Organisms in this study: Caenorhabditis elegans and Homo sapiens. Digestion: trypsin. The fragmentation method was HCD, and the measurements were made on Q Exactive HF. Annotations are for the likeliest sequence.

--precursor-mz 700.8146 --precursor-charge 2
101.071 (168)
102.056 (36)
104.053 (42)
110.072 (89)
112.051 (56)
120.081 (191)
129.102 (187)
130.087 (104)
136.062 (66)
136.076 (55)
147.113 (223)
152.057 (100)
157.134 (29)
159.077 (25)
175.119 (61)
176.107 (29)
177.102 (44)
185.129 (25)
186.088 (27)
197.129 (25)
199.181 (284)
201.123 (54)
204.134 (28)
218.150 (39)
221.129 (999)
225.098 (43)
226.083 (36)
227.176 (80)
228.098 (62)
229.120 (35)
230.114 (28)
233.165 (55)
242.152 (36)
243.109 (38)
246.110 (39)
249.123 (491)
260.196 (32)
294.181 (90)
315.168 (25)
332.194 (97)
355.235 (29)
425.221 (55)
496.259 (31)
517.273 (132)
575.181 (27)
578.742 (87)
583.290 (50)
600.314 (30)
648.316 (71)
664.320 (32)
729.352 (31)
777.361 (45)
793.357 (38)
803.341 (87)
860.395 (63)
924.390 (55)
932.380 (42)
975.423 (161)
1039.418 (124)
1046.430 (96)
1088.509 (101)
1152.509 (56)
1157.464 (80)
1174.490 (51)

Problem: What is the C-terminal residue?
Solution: K (lysine).

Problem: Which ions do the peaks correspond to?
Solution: Imm-Q at 101.07, Imm-E at 102.06, Imm-M at 104.05, Imm-F at 120.08, y1-H2O at 129.10, y1-NH3 at 130.09, y1 at 147.11, int GQ at 186.09, y2-NH3 at 201.12, y2 at 218.15, a2 at 221.13, int ID at 229.12, int QN at 243.11, b2 at 249.12, y3-NH3 at 315.17, y3 at 332.19, y5 at 517.27, y6 at 648.32, y7 at 777.36, y8-CH4SO at 860.40, y8 at 924.39, y9-CH4SO at 975.42, y9 at 1039.42, y10-CH4SO at 1088.51, y10 at 1152.51

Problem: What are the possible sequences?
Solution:
* TFIDM(+15.99)EMGQNAK (95%)

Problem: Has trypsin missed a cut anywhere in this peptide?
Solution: No missed sites.